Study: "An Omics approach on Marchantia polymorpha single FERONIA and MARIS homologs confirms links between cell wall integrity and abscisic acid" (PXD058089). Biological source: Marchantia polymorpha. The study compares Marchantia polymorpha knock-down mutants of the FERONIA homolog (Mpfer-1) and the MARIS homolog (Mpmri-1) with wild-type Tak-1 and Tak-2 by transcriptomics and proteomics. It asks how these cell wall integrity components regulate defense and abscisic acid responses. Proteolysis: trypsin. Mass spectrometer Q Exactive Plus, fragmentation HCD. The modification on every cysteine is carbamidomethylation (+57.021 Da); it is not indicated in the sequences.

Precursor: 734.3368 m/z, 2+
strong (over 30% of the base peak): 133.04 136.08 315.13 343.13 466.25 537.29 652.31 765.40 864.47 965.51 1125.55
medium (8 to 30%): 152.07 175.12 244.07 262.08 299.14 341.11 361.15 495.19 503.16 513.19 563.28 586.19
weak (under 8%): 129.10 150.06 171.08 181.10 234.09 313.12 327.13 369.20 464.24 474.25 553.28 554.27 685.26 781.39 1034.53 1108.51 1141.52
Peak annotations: no assignments
Suggested sequence: no peptide assigned
Observed mass: 1466.659 Da